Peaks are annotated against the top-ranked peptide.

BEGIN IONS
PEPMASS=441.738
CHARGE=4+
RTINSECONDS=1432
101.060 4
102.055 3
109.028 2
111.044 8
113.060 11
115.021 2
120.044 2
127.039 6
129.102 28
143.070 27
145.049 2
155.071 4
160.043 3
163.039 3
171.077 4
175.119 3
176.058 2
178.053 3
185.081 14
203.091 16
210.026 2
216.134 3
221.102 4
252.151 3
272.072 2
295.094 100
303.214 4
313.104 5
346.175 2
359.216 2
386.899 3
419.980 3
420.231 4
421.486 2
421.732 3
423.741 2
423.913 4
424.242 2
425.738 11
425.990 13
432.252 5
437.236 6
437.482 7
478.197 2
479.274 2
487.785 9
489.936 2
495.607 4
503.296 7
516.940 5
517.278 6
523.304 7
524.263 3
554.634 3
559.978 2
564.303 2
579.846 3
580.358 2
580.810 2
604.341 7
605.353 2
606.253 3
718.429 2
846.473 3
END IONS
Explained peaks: y1 at 175.119 | y2 at 303.214 | y3 at 432.252 | y4 at 503.296 | y4^2 at 252.151 | y5 at 604.341 | y6^2 at 359.216 | y7 at 846.473 | y7^2 at 423.741 | y8^2 at 487.785 | y9^2 at 523.304 | y10^2 at 579.846 | y10^3 at 386.899 | y13^3 at 516.940 | y14^4 at 419.980 | b2 at 216.134 | b4 at 478.197 | b5 at 606.253 | b9^2 at 524.263 | y8-NH3^2 at 479.274 | precursor-CH4SO^4 at 425.738 | precursor-H2O^4 at 437.236 | precursor-NH3^4 at 437.482 | imm E at 102.055 | y14^4+i at 420.231 | y7^2+i at 424.242 | precursor-CH4SO^4+i at 425.990 | y13^3+i at 517.278
ID: SKM[Oxidation]DQLAKELTAEKR
Estimated probability: 0.99
Chemical formula: C73H130N22O26S
Theoretical neutral mass: 1762.9247 Da
Matched intensity: 31%
Backbone bonds with an ion: 13 of 14
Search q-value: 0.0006
Protein match: Chromogranin-A (CHGA, P10645)
Taxon: Homo sapiens
Neutral mass: 1762.923 Da
Stretches of unproven order: M3-D4

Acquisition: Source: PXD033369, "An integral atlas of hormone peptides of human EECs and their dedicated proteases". organism=Homo sapiens. Human ileum-derived organoids with doxycycline-inducible NEUROG3 were differentiated into enteroendocrine cells to study prohormone processing. CRISPR-Cas9 knockouts of hormone-processing proteases (PCSK1, PCSK2, PCSK1/PCSK2, CPE, CPB1 and others) were compared with parental and wild-type sibling clones by peptidomics of intracellular lysates and stimulated secretomes, in technical triplicates. Experimental condition: genotype: CPE knockout. The peptides went into the measurement without being digested by a protease. Run on Orbitrap Exploris 480.